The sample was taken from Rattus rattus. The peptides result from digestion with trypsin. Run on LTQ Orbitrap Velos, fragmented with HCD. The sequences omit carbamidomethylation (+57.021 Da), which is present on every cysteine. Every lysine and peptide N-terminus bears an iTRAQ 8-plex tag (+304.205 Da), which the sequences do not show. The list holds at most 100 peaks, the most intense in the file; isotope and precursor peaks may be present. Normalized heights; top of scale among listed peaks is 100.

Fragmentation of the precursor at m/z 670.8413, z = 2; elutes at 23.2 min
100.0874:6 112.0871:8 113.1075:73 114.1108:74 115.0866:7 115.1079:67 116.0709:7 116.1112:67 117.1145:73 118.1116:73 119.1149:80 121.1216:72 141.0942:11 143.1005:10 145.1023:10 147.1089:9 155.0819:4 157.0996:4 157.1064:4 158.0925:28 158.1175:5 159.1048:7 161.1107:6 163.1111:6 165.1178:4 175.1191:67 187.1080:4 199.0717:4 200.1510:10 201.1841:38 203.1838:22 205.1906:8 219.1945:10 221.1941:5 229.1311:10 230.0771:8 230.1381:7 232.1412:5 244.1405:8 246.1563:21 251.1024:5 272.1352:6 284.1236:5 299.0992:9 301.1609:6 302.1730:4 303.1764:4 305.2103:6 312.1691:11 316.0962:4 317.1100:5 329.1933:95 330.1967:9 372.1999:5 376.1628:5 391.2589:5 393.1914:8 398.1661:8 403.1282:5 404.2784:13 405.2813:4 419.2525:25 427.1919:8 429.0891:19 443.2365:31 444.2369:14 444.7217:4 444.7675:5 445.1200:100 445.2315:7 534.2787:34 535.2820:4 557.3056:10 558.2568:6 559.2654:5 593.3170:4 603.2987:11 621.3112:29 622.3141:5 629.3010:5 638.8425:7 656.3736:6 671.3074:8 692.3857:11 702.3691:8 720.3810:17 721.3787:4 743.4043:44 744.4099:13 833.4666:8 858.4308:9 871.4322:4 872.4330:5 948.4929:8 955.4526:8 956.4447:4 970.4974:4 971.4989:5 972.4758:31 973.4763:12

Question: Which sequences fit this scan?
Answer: NDSVLDM[Oxidation]AR
Match probability: 99%

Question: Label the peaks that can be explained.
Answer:
* 112.0871 = immonium R-NH3
* 113.1075 = reporter ion
* 114.1108 = reporter ion
* 115.1079 = reporter ion
* 116.1112 = reporter ion
* 117.1145 = reporter ion
* 118.1116 = reporter ion
* 119.1149 = reporter ion
* 121.1216 = reporter ion
* 157.1064 = y1-H2O
* 158.0925 = y1-NH3
* 175.1191 = y1
* 229.1311 = y2-NH3
* 246.1563 = y2
* 305.2103 = tag ion
* 329.1933 = y3-CH4SO
* 330.1967 = y3-CH4SO M+1
* 376.1628 = y3-NH3
* 391.2589 = a1
* 393.1914 = y3
* 419.2525 = b1
* 534.2787 = b2
* 535.2820 = b2 M+1
* 557.3056 = y5-CH4SO
* 593.3170 = a3
* 603.2987 = b3-H2O
* 621.3112 = b3
* 622.3141 = b3 M+1
* 638.8425 = precursor-CH4SO 2+
* 656.3736 = y6-CH4SO
* 692.3857 = a4
* 702.3691 = b4-H2O
* 720.3810 = b4
* 721.3787 = b4 M+1
* 743.4043 = y7-CH4SO
* 744.4099 = y7-CH4SO M+1
* 833.4666 = b5
* 858.4308 = y8-CH4SO
* 948.4929 = b6

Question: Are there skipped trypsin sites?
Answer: No missed cleavages.

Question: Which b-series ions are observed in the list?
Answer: b1, b2, b3, b4, b5 and b6.

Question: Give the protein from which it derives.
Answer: Dual E2 ubiquitin-conjugating enzyme/E3 ubiquitin-protein ligase BIRC6 (Birc6, A0A0G2JZ53, Rattus norvegicus), residues 4470 to 4478.

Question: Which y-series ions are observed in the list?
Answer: y1, y2 and y3.